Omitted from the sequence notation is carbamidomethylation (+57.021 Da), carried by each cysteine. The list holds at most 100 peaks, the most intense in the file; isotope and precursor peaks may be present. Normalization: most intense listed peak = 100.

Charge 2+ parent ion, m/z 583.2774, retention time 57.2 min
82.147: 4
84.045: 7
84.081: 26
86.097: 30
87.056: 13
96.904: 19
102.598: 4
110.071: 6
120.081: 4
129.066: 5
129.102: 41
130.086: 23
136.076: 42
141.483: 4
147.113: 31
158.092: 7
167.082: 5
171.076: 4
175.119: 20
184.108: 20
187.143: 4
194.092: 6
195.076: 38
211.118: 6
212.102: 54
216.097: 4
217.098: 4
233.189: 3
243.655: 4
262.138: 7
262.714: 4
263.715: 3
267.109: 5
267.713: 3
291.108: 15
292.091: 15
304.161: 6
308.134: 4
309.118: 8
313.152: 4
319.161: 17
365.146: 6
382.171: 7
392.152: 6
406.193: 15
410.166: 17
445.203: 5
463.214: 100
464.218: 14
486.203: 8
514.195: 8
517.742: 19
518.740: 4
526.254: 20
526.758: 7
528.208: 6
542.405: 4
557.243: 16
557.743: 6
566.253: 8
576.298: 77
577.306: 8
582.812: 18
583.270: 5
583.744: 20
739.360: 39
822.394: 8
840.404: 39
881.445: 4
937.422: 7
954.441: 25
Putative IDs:
- NPNTYLGSGDK - very strong
Modified residues: none
Calculated mass: 1164.5411 Da
Matched intensity: 73%
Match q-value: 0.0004
Residues the ladder does not order: none
Annotated peaks: y1 +K at 147.113, y2 +D at 262.138, y3 +G at 319.161, y4 +S at 406.193, y5 +G at 463.214, y6 +L at 576.298, y7 +Y at 739.360, y8 +T at 840.404, y9 +N at 954.441, y10 2+ +P at 526.254, b2 +NP at 212.102, y1-H2O at 129.102, y1-NH3 at 130.086, y5-H2O at 445.203, y8-H2O at 822.394, y9-NH3 at 937.422, y10-NH3 2+ at 517.742, b2-H2O at 194.092, b2-NH3 at 195.076, b3-H2O at 308.134, b3-NH3 at 309.118, b4-NH3 at 410.166, a1 at 87.056, a2 at 184.108, internal NT at 216.097, internal PNT at 313.152, imm(K-NH3) at 84.081, imm(L/I) at 86.097, imm(Y) at 136.076, y5 iso1 at 464.218, y10 2+ iso1 at 526.758, y6 iso1 at 577.306

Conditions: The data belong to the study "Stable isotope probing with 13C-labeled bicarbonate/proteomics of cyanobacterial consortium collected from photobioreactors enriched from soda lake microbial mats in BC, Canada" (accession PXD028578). The sample analysed here came from Phormidium sp. OSCR. Peptides were generated by digestion with trypsin. How were the spectra acquired? On Q Exactive, using HCD.